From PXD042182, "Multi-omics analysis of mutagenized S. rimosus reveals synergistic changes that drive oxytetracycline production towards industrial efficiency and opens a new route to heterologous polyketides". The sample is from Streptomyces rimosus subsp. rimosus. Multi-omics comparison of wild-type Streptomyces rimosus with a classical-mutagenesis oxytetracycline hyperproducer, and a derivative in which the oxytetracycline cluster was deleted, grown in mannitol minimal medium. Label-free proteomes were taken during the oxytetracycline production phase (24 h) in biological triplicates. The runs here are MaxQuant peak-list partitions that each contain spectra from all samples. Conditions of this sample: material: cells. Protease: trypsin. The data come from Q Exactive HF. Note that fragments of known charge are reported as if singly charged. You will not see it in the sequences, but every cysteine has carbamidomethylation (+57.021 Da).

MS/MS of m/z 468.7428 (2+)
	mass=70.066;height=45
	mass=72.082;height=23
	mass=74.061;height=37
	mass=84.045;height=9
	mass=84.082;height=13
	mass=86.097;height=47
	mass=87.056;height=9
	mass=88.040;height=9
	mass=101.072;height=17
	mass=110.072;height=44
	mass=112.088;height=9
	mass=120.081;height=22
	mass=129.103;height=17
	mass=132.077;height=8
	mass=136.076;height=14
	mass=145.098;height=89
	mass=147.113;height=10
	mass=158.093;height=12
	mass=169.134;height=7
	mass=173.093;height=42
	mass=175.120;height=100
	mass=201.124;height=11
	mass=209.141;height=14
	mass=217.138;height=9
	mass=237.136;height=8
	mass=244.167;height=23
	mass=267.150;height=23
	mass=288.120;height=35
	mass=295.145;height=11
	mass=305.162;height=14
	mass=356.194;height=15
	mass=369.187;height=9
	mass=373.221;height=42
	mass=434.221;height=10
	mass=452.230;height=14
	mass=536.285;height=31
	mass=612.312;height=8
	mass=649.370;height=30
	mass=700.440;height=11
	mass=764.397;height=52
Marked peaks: y1 +R = 175.120, y3 +PT = 373.221, y4 +Y = 536.285, y5 +L = 649.370, y6 +D = 764.397, b2 +TA = 173.093, b3 +D = 288.120, y1-NH3 = 158.093, y3-NH3 = 356.194, a1 = 74.061, a2 = 145.098, P immonium = 70.066, L/I immonium = 86.097, D immonium = 88.040, R-NH3 immonium = 112.088, Y immonium = 136.076
Likeliest peptide: TADLYPTR [almost certain]
Chemical formula: C41H65N11O14 | Calculated mass: 935.4712 Da | Matched intensity: 64% | Bond coverage: 5 of 7 | Protein: Ectoine hydroxylase (SRIMR7_31765, A0ABY3Z8V4) | Protein positions: 8-15 | Organism: Streptomyces rimosus | Observed mass: 935.471 Da | Residues whose order the peaks leave open: T1-A2, P6-T7